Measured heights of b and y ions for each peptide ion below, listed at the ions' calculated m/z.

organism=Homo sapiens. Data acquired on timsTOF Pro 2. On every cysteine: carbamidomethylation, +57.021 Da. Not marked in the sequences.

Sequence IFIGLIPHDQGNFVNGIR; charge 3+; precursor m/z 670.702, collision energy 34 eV
1353.666	100 (y12)
1256.613	200 (y11)
1119.554	463 (y10)
1004.527	427 (y9)
876.469	227 (y8)
875.473	463 (y16^2+)
819.447	463 (y7)
818.931	999 (y15^2+)
790.421	191 (y14^2+)
733.879	581 (y13^2+)
677.337	936 (y12^2+)
628.810	363 (y11^2+)
558.336	372 (y5)
544.349	372 (b5)
459.267	690 (y4)
431.265	227 (b4)
261.160	763 (b2)

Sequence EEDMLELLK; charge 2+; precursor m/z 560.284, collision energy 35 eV
990.518	360 (y8)
861.475	398 (y7)
746.448	360 (y6)
618.244	368 (b5)
615.408	683 (y5)
502.324	518 (y4)
374.119	263 (b3)
373.281	473 (y3)
260.197	999 (y2)

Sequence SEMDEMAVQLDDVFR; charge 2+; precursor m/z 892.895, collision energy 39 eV
1437.668	51 (y12)
1322.641	271 (y11)
1193.598	237 (y10)
1062.558	350 (y9)
1021.396	418 (b9)
991.521	999 (y8)
893.338	316 (b8)
892.452	220 (y7)
794.270	271 (b7)
764.394	429 (y6)
723.232	367 (b6)
651.310	587 (y5)
592.192	282 (b5)
536.283	429 (y4)
463.149	293 (b4)
348.122	248 (b3)
322.187	293 (y2)
217.082	491 (b2)

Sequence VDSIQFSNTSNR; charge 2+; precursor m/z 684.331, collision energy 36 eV
1268.587	195 (y11)
1153.560	155 (y10)
1066.528	195 (y9)
992.468	304 (b9)
953.444	396 (y8)
825.385	321 (y7)
678.317	999 (y6)
591.284	218 (y5)
543.277	190 (b5)
477.242	264 (y4)
415.219	368 (b4)
302.135	477 (b3)

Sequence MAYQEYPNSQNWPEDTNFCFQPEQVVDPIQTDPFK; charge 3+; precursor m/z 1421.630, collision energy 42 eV
1512.621	271 (b12)
1469.174	222 (y24^2+)
1376.134	333 (y23^2+)
1258.668	703 (y11)
1212.499	506 (b10)
1098.027	567 (y18^2+)
1060.531	111 (y9)
1024.493	999 (y17^2+)
945.504	752 (y8)
944.478	765 (y16^2+)
870.944	987 (y15^2+)
786.313	555 (b6)
735.367	456 (y6)
693.867	752 (y12^2+)
494.207	900 (b4)
391.234	900 (y3)

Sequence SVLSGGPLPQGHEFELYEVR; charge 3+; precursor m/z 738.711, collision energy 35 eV
1503.723	83 (y12)
1278.611	190 (y10)
1221.590	289 (y9)
1014.513	528 (y18^2+)
957.971	396 (y17^2+)
914.455	603 (y16^2+)
885.944	479 (y15^2+)
857.433	537 (y14^2+)
752.365	495 (y12^2+)
679.377	578 (y5)
566.293	528 (y4)
444.245	735 (b5)
300.192	355 (b3)
202.119	999 (y3^2+)

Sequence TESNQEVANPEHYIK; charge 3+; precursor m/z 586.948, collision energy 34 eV
1199.605	256 (y10)
1070.563	519 (y9)
971.495	615 (y8)
900.457	58 (y7)
859.379	327 (b8)
788.342	359 (b7)
786.414	768 (y6)
750.323	423 (b13^2+)
689.362	327 (y5)
689.274	359 (b6)
560.319	999 (y4)
560.231	442 (b5)
486.251	775 (y8^2+)
423.260	525 (y3)
393.711	717 (y6^2+)

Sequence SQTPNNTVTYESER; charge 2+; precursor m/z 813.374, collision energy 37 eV
1410.650	224 (y12)
1309.602	92 (y11)
1098.506	398 (y9)
984.463	999 (y8)
883.416	622 (y7)
842.400	836 (b8)
784.347	632 (y6)
743.332	306 (b7)
683.299	469 (y5)
642.284	469 (b6)
520.236	642 (y4)
391.194	285 (y3)
317.146	703 (b3)
216.098	826 (b2)

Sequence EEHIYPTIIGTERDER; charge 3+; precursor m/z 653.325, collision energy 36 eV
1449.733	258 (y12)
975.485	129 (y8)
862.401	231 (y7)
850.442	242 (y14^2+)
781.912	435 (y13^2+)
725.370	548 (y12^2+)
672.299	134 (b5)
643.839	999 (y11^2+)
509.235	317 (b4)
396.151	719 (b3)
304.162	419 (y2)

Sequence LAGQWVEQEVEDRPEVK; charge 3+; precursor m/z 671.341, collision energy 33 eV
1456.728	476 (y12)
1357.659	84 (y11)
1228.617	355 (y10)
1100.558	168 (y9)
971.516	233 (y8)
949.966	840 (y16^2+)
914.447	775 (y15^2+)
885.936	579 (y14^2+)
872.447	532 (y7)
821.907	710 (y13^2+)
743.405	523 (y6)
728.868	728 (y12^2+)
679.333	934 (y11^2+)
628.378	681 (y5)
614.812	868 (y10^2+)
556.288	280 (b5)
550.783	420 (y9^2+)
436.727	999 (y7^2+)
370.208	579 (b4)
246.181	308 (y2)

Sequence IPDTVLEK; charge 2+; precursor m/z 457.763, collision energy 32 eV
801.435	889 (y7)
704.383	999 (y6)
589.356	329 (y5)
526.287	538 (b5)
488.308	132 (y4)
427.219	121 (b4)
389.239	362 (y3)
276.155	878 (y2)

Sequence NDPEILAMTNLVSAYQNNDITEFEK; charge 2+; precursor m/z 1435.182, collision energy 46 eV
1657.770	294 (y14)
1632.794	92 (b15)
1558.702	218 (y13)
1311.661	361 (b12)
985.466	168 (b9)
884.418	285 (b8)
653.314	999 (y5)
276.155	638 (y2)

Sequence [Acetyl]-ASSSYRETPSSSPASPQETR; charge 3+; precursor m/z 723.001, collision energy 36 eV
1243.591	371 (y12)
1146.539	195 (y11)
983.959	911 (y18^2+)
924.406	999 (b8)
725.826	557 (b14^2+)
690.307	539 (b13^2+)
622.299	946 (y12^2+)
573.773	822 (y11^2+)